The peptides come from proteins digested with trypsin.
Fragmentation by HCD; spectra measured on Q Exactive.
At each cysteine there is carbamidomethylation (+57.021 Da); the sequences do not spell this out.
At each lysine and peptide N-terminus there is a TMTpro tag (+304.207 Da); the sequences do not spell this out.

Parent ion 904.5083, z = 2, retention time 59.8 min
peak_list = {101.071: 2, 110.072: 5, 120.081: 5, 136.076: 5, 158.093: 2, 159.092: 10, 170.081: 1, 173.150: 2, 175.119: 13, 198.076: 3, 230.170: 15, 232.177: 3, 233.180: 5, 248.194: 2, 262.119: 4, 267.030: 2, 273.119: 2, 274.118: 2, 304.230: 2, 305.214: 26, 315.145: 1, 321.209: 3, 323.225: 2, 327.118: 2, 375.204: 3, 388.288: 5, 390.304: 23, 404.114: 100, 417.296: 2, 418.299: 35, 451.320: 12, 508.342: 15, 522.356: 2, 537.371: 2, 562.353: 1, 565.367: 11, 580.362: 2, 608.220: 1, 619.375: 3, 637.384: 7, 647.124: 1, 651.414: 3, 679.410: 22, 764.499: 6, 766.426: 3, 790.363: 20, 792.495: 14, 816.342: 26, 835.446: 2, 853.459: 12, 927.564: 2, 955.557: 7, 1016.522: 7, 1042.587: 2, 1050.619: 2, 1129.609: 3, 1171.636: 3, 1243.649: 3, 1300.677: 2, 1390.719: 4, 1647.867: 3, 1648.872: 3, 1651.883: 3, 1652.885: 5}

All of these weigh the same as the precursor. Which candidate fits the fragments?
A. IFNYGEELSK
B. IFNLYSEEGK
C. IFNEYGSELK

B
Compare the matched b and y ions: 7 for A, 17 for B and 7 for C.

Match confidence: confident
Fragment assignments: 120.081: Imm-F | 136.076: Imm-Y | 262.119: int FN | 305.214: cleaved tag | 375.204: int FNL | 390.304: a1 | 418.299: b1 | 451.320: y1 | 508.342: y2 | 537.371: a2 | 565.367: b2 | 619.375: y3-18 | 637.384: y3 | 651.414: a3 | 679.410: b3 | 764.499: a4 | 766.426: y4 | 792.495: b4 | 835.446: y5-18 | 853.459: y5 | 927.564: a5 | 955.557: b5 | 1016.522: y6 | 1042.587: b6 | 1129.609: y7 | 1171.636: b7 | 1243.649: y8 | 1300.677: b8 | 1390.719: y9